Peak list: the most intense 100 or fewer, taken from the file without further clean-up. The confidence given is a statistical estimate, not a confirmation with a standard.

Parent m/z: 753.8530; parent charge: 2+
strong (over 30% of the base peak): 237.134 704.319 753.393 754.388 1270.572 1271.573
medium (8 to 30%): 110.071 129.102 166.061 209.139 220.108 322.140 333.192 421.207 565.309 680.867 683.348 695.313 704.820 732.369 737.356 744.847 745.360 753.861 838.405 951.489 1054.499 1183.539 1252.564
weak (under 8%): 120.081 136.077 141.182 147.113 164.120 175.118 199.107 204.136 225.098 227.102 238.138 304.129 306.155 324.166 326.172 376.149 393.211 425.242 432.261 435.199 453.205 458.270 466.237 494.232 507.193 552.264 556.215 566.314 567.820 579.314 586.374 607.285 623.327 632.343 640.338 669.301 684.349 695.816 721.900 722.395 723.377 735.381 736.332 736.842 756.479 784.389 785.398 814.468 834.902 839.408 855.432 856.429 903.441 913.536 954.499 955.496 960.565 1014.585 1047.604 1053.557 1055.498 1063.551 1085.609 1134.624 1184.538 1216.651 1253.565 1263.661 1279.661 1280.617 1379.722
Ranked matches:
#1 VHSECLTGDVFGSR (0.99)
Mods: none
Chemical formula: C63H99N19O22S
Bond coverage: 10 of 13
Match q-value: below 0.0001
Protein match: Riboflavin biosynthesis protein RibBA (ribBA, B2UNE8)
Location: 257-270
Species: Akkermansia muciniphila
Precursor neutral mass: 1505.691 Da
Assignments: 110.07 imm H, 120.08 imm F, 175.12 y1, 209.14 a2, 225.10 int. HS, 237.13 b2, 238.14 b2 iso1, 306.16 b3-H2O, 324.17 b3, 435.20 b4-H2O, 453.21 b4, 466.24 y4, 556.22 b5, 565.31 y5, 566.31 y5 iso1, 669.30 b6, 695.31 y13-H2O²⁺, 695.82 y13-H2O²⁺ iso1, 704.32 y13²⁺, 704.82 y13²⁺ iso1, 737.36 y7, 744.85 prec-H2O²⁺, 838.41 y8, 839.41 y8 iso1, 951.49 y9, 1054.50 y10, 1055.50 y10 iso1, 1183.54 y11, 1184.54 y11 iso1, 1252.56 y12-H2O, 1253.57 y12-H2O iso1, 1270.57 y12, 1271.57 y12 iso1

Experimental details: Source organism: Akkermansia muciniphila ATCC BAA-835. Recorded for this sample: strain: MucT (ATCC BAA-835); material: cells; medium: basal medium; treatment: vehicle control; time: 21 h. The digestion used trypsin. The measurements used Orbitrap Exploris 480 as the mass spectrometer and HCD for fragmentation.